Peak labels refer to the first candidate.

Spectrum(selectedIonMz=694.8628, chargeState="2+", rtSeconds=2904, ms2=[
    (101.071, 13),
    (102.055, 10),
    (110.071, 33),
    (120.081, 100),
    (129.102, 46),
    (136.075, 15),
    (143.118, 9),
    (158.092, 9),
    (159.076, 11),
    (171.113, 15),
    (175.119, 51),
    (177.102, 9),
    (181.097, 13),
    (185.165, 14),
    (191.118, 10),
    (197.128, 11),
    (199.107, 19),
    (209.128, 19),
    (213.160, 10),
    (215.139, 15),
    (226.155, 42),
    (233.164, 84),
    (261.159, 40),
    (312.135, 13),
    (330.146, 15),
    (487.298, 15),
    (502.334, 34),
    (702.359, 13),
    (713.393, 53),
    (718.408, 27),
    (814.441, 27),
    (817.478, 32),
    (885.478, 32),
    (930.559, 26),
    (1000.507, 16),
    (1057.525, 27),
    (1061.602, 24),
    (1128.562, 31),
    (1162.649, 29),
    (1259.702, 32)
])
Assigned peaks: 175.119 is y1 +R, 487.298 is y4 +LAQ, 713.393 is y6 +PE, 814.441 is y7 +T, 885.478 is y8 +A, 1000.507 is y9 +N(+0.98), 1057.525 is y10 +G, 1128.562 is y11 +A, 261.159 is b2 +LF, 158.092 is y1-17, 233.164 is a2, 171.113 is int. TP-28, 181.097 is int. TP-18, 199.107 is int. TP, 101.071 is imm(Q), 102.055 is imm(E), 120.081 is imm(F)
Candidates:
1) LFAGN(+0.98)ATPELAQR | almost certain, 99%
Mods: deamidation on N5
Molecular formula: C61H97N17O20
Theoretical neutral mass: 1387.7096 Da
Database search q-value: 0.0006
Species: Escherichia coli
Order taken from the database: L1-F2, P8-E9, L10-Q12

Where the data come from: Taxonomy: Escherichia coli. The digestion used trypsin. The instrument was Q Exactive, and the fragmentation method was HCD.